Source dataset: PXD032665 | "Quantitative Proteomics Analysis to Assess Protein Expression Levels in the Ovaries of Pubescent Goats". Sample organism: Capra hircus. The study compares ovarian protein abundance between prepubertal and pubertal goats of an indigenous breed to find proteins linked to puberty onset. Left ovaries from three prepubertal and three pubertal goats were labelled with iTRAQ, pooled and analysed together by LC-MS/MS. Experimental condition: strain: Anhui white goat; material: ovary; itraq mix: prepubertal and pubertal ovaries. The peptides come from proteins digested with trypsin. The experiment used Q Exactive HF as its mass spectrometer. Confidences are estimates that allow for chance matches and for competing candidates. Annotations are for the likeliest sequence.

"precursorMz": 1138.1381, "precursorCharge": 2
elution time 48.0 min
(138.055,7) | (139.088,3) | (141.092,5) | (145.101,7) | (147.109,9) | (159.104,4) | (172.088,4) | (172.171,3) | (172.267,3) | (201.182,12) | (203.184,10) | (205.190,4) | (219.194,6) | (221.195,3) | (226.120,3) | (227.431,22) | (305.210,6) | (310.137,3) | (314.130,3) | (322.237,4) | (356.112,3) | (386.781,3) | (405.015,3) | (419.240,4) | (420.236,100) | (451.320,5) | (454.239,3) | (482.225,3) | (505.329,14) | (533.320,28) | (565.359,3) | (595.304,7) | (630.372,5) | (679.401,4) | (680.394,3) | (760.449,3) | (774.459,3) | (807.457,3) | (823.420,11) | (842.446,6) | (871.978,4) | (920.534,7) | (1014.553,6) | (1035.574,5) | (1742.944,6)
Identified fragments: {"tag ion": 305.210, "internal-PPD": 310.137, "internal-PDT": 314.130, "b1": 420.236, "y1": 451.320, "internal-PPDTA": 482.225, "a2": 505.329, "b2": 533.320, "y2": 565.359, "internal-PPDTAL": 595.304, "b3": 630.372, "y3": 679.401, "y4": 807.457, "b5": 842.446, "y13++": 871.978, "y5": 920.534, "y6": 1035.574, "y13": 1742.944}
Putative IDs: {"(itraq8)-DLPPDTALLDLQNNK(itraq8)": 0.99}
Intensity explained: 59% | Backbone bonds with an ion: 10 of 14 | Observed mass: 2274.262 Da | Residues whose order the peaks leave open: P4-D5, T6-L9